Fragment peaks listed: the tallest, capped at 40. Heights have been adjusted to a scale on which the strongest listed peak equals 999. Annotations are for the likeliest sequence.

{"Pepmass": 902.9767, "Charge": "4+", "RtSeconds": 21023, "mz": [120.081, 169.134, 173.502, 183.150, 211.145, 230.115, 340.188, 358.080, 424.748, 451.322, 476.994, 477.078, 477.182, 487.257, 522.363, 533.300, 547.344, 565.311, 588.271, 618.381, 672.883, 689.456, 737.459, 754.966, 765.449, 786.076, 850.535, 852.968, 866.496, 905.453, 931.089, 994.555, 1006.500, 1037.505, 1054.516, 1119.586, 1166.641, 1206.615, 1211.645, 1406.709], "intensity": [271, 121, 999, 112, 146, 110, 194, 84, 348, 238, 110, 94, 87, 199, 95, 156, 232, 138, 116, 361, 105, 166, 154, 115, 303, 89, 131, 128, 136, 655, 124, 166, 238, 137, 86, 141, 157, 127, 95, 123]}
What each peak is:
| m/z | ion |
|---|---|
| 565.31 | y4 |
| 905.45 | y7 |
| 1006.50 | y8 |
| 1119.59 | y9 |
| 1206.62 | y10 |
| 547.34 | b2 |
| 618.38 | b3 |
| 765.45 | b4 |
| 866.50 | b5 |
| 994.56 | b6 |
| 1166.64 | b8 |
| 737.46 | a4 |
| 340.19 | int. PLE |
| 487.26 | int. PLEF |
| 120.08 | imm(F) |
Rank 1: [TMTpro]-LEAFTQATPVPLEFVQQAQSLTPQDYNLR
P(correct): 90%
PTMs: a TMTpro tag on the N-terminus; Formula: C157[13C]7H255N39[15N]2O50; Monoisotopic mass: 3607.8847 Da; Mass error: -1.9 ppm; Share of listed intensity explained: 46%; Cleavages seen: 11 of 28; Measured neutral mass: 3607.878 Da; Stretches of unproven order: L1-E2, A7-T8, P9-Q19, P23-D25, Y26-R29

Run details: Sampled organism(s): Mus musculus. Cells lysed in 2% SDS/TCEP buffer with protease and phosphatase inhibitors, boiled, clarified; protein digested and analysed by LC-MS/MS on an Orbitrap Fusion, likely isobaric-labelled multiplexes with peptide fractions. The protease here was trypsin. The peptide ions were fragmented by HCD; the mass spectrometer was Orbitrap Fusion.